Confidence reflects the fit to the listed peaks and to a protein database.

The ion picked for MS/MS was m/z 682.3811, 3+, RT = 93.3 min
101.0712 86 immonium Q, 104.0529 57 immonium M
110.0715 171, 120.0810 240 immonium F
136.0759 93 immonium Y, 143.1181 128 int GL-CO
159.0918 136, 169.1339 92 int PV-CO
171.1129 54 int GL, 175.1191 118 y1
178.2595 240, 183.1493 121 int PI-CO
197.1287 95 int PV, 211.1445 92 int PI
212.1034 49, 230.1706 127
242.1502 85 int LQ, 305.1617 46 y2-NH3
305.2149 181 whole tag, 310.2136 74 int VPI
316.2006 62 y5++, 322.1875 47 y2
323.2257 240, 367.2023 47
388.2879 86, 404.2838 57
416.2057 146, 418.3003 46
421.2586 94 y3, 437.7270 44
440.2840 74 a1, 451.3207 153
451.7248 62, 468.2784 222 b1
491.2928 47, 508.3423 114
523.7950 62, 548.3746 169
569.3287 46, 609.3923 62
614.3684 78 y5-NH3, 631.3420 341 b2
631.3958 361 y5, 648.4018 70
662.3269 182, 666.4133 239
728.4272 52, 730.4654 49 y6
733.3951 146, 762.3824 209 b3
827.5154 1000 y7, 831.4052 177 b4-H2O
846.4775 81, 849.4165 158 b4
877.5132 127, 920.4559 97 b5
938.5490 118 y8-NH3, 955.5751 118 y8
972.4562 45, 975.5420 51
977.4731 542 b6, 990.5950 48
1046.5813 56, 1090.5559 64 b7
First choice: [TMTpro]-YYMSAGLQPVPIVFR (99%)
Modifications: a TMTpro tag on the N-terminus
Precursor error: +3.6 ppm
Explained intensity: 63%
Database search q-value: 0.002
Taxon: Mus musculus
Specificity: one end was not made by the enzyme
Order taken from the database: P11-I12

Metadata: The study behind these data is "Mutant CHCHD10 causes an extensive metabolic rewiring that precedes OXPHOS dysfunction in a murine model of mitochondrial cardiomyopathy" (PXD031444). The sample derives from Mus musculus. Conditions of this sample: material: heart. The peptides come from proteins digested with trypsin. Instrument: Orbitrap Fusion Lumos, HCD.